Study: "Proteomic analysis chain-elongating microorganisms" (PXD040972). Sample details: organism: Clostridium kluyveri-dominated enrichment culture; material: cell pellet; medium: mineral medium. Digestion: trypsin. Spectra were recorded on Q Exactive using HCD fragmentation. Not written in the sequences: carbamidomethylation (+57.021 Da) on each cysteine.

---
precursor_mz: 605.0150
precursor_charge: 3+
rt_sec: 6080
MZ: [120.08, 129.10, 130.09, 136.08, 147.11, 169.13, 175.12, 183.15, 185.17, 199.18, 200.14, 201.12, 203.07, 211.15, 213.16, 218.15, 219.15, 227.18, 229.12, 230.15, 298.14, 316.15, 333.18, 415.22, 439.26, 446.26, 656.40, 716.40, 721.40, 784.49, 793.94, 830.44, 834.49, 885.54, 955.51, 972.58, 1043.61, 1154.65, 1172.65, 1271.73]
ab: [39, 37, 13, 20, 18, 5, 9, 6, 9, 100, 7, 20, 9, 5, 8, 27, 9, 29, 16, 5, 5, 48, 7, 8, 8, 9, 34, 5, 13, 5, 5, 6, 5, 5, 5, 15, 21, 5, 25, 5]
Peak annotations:
ion	m/z
y1	147.11
y2	218.15
y3	333.18
y4	446.26
y6	656.40
y7	784.49
y8	885.54
y9	972.58
y10	1043.61
y11	1172.65
y12	1271.73
y15^2+	793.94
b2	227.18
y1-18	129.10
y1-17	130.09
y2-18	200.14
y2-17	201.12
y3-17	316.15
y11-18	1154.65
a2	199.18
internal PI-28	183.15
internal LV-28	185.17
internal SD	203.07
internal PI	211.15
internal LV	213.16
internal DL	229.12
internal TK	230.15
internal SDLV	415.22
internal PILD	439.26
Putative peptide: LLSDLVEASTKPILDAK (99%)
Elemental formula: C81H141N19O27
Theoretical neutral mass: 1812.0244 Da
Matched intensity: 81%
Backbone bonds with an ion: 12 of 16
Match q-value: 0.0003